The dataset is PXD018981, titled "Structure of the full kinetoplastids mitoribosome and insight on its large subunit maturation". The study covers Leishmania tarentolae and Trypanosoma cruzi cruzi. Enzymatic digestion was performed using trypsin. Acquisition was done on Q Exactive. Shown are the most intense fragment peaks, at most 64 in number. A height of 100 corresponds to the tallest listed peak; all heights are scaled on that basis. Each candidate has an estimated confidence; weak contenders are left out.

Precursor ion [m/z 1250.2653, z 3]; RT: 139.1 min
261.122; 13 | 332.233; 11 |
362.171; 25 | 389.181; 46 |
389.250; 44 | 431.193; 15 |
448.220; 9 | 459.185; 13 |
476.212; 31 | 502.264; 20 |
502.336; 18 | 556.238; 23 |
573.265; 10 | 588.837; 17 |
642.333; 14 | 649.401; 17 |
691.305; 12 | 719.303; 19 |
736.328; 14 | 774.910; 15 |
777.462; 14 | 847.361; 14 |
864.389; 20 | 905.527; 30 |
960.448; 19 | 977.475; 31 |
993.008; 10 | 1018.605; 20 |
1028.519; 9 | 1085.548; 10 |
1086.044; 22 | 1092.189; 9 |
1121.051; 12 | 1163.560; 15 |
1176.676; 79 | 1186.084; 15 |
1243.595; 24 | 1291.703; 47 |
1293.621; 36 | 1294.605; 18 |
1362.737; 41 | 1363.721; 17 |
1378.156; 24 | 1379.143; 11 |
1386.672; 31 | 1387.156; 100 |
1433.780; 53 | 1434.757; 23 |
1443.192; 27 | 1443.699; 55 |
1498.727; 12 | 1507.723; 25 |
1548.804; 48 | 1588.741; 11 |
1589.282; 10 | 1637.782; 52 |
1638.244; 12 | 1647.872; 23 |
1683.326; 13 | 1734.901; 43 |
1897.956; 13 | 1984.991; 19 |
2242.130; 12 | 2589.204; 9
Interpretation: FVDNPYQLWTDEANASYSVDAADGTIQQFIGGKK - high, 99%
PTMs: none | Formula: C168H246N42O56 | Monoisotopic mass: 3747.7693 Da | Precursor error: +1.3 ppm | Matched intensity: 74% | Neutral mass: 3747.774 Da | Order not fixed by the main ion series: F1-D3, T10-E12, G24-T25, G32-K34
What each peak is: y3 332.233, y4 389.250, y5 502.336, y6 649.401, y7 777.462, y8 905.527, y9 1018.605, y11 1176.676, y11 2+ 588.837, y12 1291.703, y13 1362.737, y14 1433.780, y15 1548.804, y15 2+ 774.910, y16 1647.872, y17 1734.901, y18 1897.956, y19 1984.991, y19 2+ 993.008, y20 2+ 1028.519, y21 2+ 1085.548, y22 2+ 1121.051, y25 2+ 1293.621, y26 2+ 1386.672, y27 2+ 1443.192, y29 2+ 1588.741, b3 362.171, b4 476.212, b5 573.265, b6 736.328, b7 864.389, b8 977.475, b9 1163.560, y26-NH3 2+ 1378.156, y28-NH3 2+ 1498.727, b4-NH3 459.185, b5-NH3 556.238, b6-NH3 719.303, b7-NH3 847.361, b8-NH3 960.448, a4 448.220, internal-PY 261.122, internal-PYQ 389.181, internal-PYQL 502.264, y21 2+ iso1 1086.044, y27 2+ iso1 1443.699